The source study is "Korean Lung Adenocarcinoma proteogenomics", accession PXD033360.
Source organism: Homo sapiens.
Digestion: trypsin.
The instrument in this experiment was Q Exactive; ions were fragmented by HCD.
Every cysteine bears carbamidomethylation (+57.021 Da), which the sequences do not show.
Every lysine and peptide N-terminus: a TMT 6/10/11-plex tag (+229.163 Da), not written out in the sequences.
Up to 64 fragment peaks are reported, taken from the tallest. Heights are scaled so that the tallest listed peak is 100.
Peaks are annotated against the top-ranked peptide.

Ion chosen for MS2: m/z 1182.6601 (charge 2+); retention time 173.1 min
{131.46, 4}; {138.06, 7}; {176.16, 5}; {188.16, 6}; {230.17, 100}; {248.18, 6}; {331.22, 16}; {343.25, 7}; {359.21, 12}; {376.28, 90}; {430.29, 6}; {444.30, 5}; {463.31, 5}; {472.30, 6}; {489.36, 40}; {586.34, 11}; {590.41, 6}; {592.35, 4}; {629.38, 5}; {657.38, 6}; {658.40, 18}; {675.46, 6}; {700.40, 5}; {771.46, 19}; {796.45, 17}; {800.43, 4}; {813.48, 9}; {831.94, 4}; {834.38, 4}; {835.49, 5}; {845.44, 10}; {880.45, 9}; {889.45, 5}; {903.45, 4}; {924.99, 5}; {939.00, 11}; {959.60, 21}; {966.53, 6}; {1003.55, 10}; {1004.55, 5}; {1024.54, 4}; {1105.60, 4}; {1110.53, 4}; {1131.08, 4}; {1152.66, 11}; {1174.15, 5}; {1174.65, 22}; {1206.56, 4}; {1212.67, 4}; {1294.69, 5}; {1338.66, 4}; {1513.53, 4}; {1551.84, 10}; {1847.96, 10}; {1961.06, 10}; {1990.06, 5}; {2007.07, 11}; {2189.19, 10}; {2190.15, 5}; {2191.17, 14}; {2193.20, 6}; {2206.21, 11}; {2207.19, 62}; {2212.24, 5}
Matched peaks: 376.28: y(1); 489.36: y(2); 675.46: y(4); 835.49: y(5); 966.53: y(6); 1212.67: y(8); 1551.84: y(11); 1003.55: y(15)^2+; 359.21: b(1); 472.30: b(2); 586.34: b(3); 657.38: b(4); 813.48: b(5); 1152.66: b(8); 845.44: b(12)^2+; 796.45: b(5)-NH3; 880.45: b(13)-NH3^2+; 331.22: a(1); 444.30: a(2); 629.38: a(4); 1174.15: precursor-NH3^2+; 230.17: intact tag
ID: ELNARPLEVFMCSVLK (0.99)
Modifications: only the fixed ones
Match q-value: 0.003
Taxon: Homo sapiens
Observed mass: 2363.306 Da
Order taken from the database: P6-E8, V9-F10, S13-V14